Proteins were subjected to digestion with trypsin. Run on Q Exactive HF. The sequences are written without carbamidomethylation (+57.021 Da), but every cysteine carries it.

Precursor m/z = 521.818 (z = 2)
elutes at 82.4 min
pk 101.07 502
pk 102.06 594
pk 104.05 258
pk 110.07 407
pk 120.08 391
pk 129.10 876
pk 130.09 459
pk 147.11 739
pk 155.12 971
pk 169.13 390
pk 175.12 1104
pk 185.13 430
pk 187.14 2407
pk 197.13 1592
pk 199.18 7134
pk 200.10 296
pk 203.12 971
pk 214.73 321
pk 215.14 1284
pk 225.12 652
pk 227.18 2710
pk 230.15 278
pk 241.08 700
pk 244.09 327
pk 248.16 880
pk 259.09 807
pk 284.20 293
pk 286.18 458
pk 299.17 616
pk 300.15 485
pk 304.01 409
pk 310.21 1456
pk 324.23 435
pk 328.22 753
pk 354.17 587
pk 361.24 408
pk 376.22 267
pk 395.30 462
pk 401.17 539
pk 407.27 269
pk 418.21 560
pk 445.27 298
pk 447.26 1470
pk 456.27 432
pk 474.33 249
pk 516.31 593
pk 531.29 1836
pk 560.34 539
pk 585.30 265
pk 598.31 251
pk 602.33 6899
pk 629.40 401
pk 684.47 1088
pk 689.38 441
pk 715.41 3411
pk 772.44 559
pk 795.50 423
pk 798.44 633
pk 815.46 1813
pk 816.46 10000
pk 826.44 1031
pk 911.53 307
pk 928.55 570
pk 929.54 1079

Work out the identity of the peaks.
175.12: y1 +R, 418.21: y3 +NE, 531.29: y4 +L, 602.33: y5 +A, 715.41: y6 +I, 816.46: y7 +T, 929.54: y8 +L, 227.18: b2 +LL, 328.22: b3 +T, 401.17: y3-NH3, 585.30: y5-NH3, 798.44: y7-H2O, 911.53: y8-H2O, 456.27: y8-H2O²⁺, 310.21: b3-H2O, 199.18: a2, 185.13: internal-IA, 187.14: internal-LT-CO, 197.13: internal-LT-H2O, 215.14: internal-LT, 244.09: internal-NE, 286.18: internal-TIA, 299.17: internal-ALN, 102.06: immonium E

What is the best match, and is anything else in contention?
LLTIALNER
Reliability: confident, 99%
Lower-ranked matches: nothing close

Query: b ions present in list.
b2 and b3.

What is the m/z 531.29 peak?
The peak at m/z 531.29 is the ion y4, which here means the last 4 residues (LNER), charge 1+.